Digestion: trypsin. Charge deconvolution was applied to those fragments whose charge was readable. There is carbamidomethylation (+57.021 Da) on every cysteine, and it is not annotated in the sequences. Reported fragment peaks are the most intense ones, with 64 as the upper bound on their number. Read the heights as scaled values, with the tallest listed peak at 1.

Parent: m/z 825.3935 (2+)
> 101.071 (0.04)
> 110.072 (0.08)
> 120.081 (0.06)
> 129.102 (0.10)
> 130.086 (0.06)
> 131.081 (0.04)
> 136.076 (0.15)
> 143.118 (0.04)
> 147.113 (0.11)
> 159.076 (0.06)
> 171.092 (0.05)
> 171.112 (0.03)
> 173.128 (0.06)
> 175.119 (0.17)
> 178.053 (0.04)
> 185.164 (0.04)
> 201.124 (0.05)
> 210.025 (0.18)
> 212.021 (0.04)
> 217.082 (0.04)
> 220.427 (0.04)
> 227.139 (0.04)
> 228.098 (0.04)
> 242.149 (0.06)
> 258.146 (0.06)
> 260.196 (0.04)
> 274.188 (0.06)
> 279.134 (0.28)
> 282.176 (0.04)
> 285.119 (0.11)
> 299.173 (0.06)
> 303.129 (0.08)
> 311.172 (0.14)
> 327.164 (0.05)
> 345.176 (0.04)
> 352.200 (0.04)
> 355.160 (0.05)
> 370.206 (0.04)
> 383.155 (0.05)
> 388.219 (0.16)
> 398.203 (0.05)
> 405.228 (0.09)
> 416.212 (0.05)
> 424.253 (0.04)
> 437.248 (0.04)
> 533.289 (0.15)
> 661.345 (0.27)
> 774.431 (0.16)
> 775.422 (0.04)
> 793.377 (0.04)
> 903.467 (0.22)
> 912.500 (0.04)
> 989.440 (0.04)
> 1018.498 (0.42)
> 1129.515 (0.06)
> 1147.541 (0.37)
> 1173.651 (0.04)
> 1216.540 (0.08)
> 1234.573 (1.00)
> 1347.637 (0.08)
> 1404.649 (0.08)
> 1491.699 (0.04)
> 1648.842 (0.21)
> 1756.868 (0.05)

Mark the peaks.
175.119 [y(1)]; 274.188 [y(2)]; 405.228 [y(3)]; 533.289 [y(4)]; 661.345 [y(5)]; 774.431 [y(6)]; 903.467 [y(7)]; 1018.498 [y(8)]; 1147.541 [y(9)]; 1234.573 [y(10)]; 1491.699 [y(13)]; 159.076 [b(2)]; 303.129 [b(4)]; 416.212 [b(5)]; 989.440 [b(10)]; 228.098 [b(3)-H2O]; 285.119 [b(4)-H2O]; 398.203 [b(5)-H2O]; 131.081 [a(2)]; 388.219 [a(5)]; 143.118 [int. GL-CO]; 171.112 [int. GL]; 173.128 [int. LS-CO]; 201.124 [int. LS]; 217.082 [int. SE]; 242.149 [int. IQ]; 258.146 [int. SGL]; 345.176 [int. SSGL]; 370.206 [int. IQQ]; 101.071 [immonium Q]

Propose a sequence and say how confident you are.
#1 ASSGLSEDEIQQMVR (very high, 99%)

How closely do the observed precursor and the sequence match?
Error in ppm: -0.1 (calculated m/z 825.3936).

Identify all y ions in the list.
y1, y2, y3, y4, y5, y6, y7, y8, y9, y10 and y13.

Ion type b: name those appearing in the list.
b2, b4, b5 and b10.